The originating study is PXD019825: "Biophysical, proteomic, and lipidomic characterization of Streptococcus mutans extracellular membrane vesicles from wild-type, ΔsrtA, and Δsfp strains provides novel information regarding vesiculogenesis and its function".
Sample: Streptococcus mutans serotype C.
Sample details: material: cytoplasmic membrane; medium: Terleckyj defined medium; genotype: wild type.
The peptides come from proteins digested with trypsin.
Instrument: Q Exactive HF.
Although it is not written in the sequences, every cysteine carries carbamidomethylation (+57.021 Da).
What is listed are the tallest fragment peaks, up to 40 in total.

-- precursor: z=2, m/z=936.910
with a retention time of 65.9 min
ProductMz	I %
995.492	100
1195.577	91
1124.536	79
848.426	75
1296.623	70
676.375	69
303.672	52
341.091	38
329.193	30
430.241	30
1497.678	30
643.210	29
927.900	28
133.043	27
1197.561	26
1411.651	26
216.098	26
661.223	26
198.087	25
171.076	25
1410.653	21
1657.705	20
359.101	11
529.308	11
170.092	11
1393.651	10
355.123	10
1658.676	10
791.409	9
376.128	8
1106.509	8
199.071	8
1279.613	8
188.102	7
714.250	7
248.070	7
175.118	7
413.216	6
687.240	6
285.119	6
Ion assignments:
175.118  y1
329.193  y3
430.241  y4
529.308  y5
676.375  y6
791.409  y7
848.426  y8
995.492  y9
1124.536  y10
1195.577  y11
1296.623  y12
1410.653  y13
1497.678  y14
1657.705  y15
216.098  b2
376.128  b3
413.216  y4-NH3
1393.651  y13-NH3
198.087  b2-H2O
199.071  b2-NH3
359.101  b3-NH3
661.223  b6-NH3
188.102  a2
927.900  precursor-H2O++
248.070  internal SC
133.043  C(cam) immonium
1411.651  y13 13C
Peptide: QSCSNTAEFGDFVTGPR 0.99
Formula: C78H117N23O29S | Matched intensity: 78% | Bond coverage: 14 of 16 | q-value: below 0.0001 | Order taken from the database: Q1-S2, G15-P16